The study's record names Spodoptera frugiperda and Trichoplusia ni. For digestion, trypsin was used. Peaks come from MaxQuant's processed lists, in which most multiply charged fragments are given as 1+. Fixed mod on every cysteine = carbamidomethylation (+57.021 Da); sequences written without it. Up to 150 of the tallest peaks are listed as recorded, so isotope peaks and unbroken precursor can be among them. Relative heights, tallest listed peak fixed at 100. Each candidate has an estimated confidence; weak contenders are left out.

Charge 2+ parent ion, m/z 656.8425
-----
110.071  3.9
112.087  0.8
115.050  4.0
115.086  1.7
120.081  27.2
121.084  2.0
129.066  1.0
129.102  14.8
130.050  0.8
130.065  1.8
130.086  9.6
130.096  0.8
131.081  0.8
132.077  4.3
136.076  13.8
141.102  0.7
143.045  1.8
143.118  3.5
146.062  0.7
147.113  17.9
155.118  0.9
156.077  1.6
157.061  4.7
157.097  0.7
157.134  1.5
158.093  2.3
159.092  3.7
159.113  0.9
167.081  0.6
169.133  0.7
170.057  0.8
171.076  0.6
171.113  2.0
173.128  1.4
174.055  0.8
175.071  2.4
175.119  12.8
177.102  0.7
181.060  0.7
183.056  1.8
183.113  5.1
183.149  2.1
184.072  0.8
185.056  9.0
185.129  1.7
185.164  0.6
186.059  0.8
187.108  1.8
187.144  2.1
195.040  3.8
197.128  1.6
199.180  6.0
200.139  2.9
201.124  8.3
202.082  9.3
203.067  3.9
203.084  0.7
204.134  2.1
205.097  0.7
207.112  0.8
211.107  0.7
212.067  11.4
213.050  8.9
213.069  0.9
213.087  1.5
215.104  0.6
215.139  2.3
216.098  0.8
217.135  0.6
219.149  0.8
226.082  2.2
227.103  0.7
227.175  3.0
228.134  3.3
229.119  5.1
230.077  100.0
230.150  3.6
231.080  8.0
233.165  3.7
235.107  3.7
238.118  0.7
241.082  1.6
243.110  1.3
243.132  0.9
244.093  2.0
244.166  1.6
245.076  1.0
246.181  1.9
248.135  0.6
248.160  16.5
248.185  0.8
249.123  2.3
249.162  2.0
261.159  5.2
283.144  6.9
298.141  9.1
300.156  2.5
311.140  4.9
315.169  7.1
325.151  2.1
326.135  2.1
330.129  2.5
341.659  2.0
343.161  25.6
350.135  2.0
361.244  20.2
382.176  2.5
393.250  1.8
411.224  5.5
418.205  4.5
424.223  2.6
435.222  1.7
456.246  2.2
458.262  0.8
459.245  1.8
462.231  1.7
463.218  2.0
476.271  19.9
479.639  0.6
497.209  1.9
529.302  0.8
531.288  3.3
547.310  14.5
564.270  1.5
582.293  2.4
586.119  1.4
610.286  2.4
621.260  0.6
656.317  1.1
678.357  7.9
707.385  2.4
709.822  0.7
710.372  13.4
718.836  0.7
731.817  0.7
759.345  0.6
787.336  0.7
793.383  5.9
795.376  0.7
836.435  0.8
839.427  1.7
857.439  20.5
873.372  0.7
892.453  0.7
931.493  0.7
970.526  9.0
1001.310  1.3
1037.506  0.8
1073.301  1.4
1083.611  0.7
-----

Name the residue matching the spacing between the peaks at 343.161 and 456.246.
The separation is 113.085, consistent with leucine or isoleucine (L/I) at residue mass 113.084.

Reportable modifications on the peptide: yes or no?
None.

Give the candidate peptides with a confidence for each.
#1 DNLLFYADLTK: 99%

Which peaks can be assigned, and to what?
120.08 is imm. F, 121.08 is imm. F isotope, 129.10 is y1-H2O, 130.09 is y1-NH3, 136.08 is imm. Y, 147.11 is y1, 187.14 is LT-CO internal, 197.13 is LT-H2O internal, 199.18 is LL-CO internal, 200.14 is NL-CO internal, 201.12 is DL-CO internal, 202.08 is a2, 203.08 is a2 isotope, 207.11 is YA-CO internal, 212.07 is b2-H2O, 213.05 is b2-NH3, 213.07 is b2-H2O isotope, 215.14 is LT internal, 227.18 is LL internal, 228.13 is NL internal, 229.12 is DL internal, 230.08 is b2, 230.15 is y2-H2O, 231.08 is b2 isotope, 233.17 is LF-CO internal, 235.11 is YA internal, 248.16 is y2, 249.16 is y2 isotope, 261.16 is LF internal, 283.14 is FY-CO internal, 300.16 is ADL internal, 311.14 is FY internal, 315.17 is a3, 325.15 is b3-H2O, 326.14 is b3-NH3, 343.16 is b3, 350.14 is YAD internal, 361.24 is y3, 382.18 is FYA internal, 424.22 is LFY internal, 456.25 is b4, 458.26 is y4-H2O, 459.25 is y4-NH3, 463.22 is YADL internal, 476.27 is y4, 529.30 is y5-H2O, 547.31 is y5, 710.37 is y6, 839.43 is y7-H2O, 857.44 is y7, 970.53 is y8, 1083.61 is y9

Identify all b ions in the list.
b2, b3 and b4.

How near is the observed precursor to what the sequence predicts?
The calculated m/z comes out at 656.8428, for an error of -0.5 ppm.

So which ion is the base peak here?
The signal at m/z 230.077 is annotated b2: the first 2 residues (DN), charge 1+.